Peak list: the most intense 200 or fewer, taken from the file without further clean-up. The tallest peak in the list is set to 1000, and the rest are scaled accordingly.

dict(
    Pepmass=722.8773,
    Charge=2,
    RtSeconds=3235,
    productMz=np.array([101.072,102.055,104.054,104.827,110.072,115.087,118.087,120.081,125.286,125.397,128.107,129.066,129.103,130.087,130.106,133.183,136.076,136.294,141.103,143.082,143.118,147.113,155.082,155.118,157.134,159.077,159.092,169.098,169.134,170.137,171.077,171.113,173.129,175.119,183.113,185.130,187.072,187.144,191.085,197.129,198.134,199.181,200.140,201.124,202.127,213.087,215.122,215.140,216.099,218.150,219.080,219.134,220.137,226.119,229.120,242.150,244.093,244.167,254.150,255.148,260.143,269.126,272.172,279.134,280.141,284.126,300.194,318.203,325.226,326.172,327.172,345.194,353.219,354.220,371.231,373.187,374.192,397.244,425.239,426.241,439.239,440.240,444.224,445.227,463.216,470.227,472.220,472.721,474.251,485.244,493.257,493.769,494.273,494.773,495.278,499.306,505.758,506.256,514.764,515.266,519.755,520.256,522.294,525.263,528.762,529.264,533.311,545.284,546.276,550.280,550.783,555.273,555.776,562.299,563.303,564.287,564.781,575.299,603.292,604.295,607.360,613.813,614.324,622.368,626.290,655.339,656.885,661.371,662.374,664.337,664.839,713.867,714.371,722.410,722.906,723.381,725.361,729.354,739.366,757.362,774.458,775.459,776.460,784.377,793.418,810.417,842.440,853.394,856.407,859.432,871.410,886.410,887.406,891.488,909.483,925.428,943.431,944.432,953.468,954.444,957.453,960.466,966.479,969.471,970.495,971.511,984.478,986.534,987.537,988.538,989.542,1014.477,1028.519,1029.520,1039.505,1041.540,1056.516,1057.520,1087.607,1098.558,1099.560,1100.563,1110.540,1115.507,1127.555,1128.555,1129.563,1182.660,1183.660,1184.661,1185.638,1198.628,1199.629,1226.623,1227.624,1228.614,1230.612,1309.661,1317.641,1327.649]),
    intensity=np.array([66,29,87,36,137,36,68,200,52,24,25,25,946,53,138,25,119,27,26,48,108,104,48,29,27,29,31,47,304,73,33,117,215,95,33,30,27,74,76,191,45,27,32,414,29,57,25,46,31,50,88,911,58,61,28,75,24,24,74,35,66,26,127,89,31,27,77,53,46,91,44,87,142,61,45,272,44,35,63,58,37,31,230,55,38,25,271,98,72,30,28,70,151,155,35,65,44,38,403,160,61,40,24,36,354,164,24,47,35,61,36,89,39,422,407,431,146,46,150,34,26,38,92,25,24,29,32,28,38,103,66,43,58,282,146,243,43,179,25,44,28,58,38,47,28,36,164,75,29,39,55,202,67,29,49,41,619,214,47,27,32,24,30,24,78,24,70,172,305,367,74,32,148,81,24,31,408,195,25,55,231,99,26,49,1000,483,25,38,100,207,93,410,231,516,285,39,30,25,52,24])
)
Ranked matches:
- SMVREPGEGLAVTV	very high, 99%
PTMs: none
Calculated mass: 1443.7392 Da
Precursor error: +0.6 ppm
Backbone bonds with an ion: 10 of 13
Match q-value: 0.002
Protein match: Procollagen C-endopeptidase enhancer 1 (PCOLCE, Q15113)
Position in protein: 345-358
Protein's organism: Homo sapiens
Peptide ends: one end was not made by the enzyme
Assigned peaks: 118.087 is y1, 219.134 is y2, 318.203 is y3, 971.511 is y10, 219.080 is b2, 474.251 is b4, 603.292 is b5, 757.362 is b7, 886.410 is b8, 943.431 is b9, 472.220 is b9(2+), 1056.516 is b10, 528.762 is b10(2+), 1127.555 is b11, 1226.623 is b12, 613.813 is b12(2+), 664.337 is b13(2+), 201.124 is y2-18, 300.194 is y3-18, 371.231 is y4-18, 925.428 is b9-18, 463.216 is b9-18(2+), 519.755 is b10-18(2+), 555.273 is b11-18(2+), 1309.661 is b13-18, 655.339 is b13-18(2+), 191.085 is a2, 575.299 is a5, 1028.519 is a10, 1099.560 is a11, 1198.628 is a12, 713.867 is precursor-18(2+), 714.371 is precursor-17(2+), 143.118 is internal GL-28, 155.082 is internal PG, 157.134 is internal LA-28, 159.077 is internal GE-28, 171.113 is internal GL, 185.130 is internal LA, 187.072 is internal GE, 242.150 is internal GLA, 244.093 is internal GEG, 284.126 is internal EPG, 102.055 is E immonium, 104.054 is M immonium, 202.127 is y2-18 isotope, 220.137 is y2 isotope, 472.721 is b9(2+) isotope, 520.256 is b10-18(2+) isotope, 529.264 is b10(2+) isotope, 555.776 is b11-18(2+) isotope, 604.295 is b5 isotope, 664.839 is b13(2+) isotope, 887.406 is b8 isotope, 944.432 is b9 isotope, 1029.520 is a10 isotope, 1057.520 is b10 isotope, 1100.563 is a11 isotope, 1128.555 is b11 isotope, 1129.563 is b11 2nd isotope, 1199.629 is a12 isotope, 1227.624 is b12 isotope

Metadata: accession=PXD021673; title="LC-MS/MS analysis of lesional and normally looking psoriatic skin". Organism of origin: Homo sapiens. The sample: material: healthy skin; clinical group: healthy volunteer. The protease here was trypsin. Setup: Q Exactive, HCD.